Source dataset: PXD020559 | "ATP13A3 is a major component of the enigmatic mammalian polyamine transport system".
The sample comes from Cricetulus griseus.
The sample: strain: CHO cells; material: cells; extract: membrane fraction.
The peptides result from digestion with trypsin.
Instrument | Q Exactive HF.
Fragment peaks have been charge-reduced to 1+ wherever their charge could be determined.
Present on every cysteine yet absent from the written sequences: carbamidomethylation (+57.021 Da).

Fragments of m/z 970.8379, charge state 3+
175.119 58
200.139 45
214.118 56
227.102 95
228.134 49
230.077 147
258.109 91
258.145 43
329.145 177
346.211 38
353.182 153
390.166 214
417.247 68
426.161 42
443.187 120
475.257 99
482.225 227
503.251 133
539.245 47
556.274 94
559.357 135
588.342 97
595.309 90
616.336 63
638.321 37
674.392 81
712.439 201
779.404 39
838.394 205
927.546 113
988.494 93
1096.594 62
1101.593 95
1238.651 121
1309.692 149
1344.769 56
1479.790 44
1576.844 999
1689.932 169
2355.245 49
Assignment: NDVNIYPEYILPGIAHLAQDDATIVR - 0.99
Modified residues: none
Monoisotopic mass: 2909.4923 Da
Order not shown by the fragments: N1-D2, P7-I10, G13-I14, A18-D20, A22-V25
Peak labels: 175.119 is y1; 559.357 is y5; 674.392 is y6; 988.494 is y9; 1101.593 is y10; 1238.651 is y11; 1309.692 is y12; 1479.790 is y14; 1576.844 is y15; 1689.932 is y16; 1096.594 is y20++; 2355.245 is y21; 230.077 is b2; 329.145 is b3; 443.187 is b4; 556.274 is b5; 426.161 is b4-NH3; 539.245 is b5-NH3; 200.139 is NI-CO internal; 214.118 is VN internal; 227.102 is PE internal; 228.134 is NI internal; 390.166 is YPE internal; 503.251 is IYPE internal; 616.336 is PEYIL internal